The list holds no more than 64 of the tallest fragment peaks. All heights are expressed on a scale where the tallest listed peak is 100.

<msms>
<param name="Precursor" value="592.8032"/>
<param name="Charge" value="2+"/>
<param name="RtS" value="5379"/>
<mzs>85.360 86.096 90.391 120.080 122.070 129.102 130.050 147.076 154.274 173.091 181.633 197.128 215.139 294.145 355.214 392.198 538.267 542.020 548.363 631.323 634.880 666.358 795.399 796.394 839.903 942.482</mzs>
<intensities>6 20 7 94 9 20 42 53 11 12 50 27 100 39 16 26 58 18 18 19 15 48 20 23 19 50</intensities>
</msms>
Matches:
1) ELFEKPFFQ, 0.99
Elemental formula: C59H81N11O15; Precursor mass error: +0.4 ppm; Intensity explained: 67%; Bond coverage: 6 of 8; Observed mass: 1183.592 Da; Cleavage: one end was not made by the enzyme
Annotation:
- a2, 215.139
- Imm-F, 120.080
- y4, 538.267
- y1, 147.076
- y7, 942.482
- y5, 666.358
- y1-NH3, 130.050
- y2, 294.145
- int PFF, 392.198
- y6, 795.399
- Imm-L/I, 86.096

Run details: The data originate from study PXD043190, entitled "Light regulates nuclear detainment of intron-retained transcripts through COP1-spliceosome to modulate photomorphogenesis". Sample from Arabidopsis thaliana. The sample: genotype: DCS2 overexpression (YFP tag); treatment: immunoprecipitation bait DCS2 (YFP tag). The proteins underwent trypsin digestion. Instrument: Orbitrap Fusion, HCD.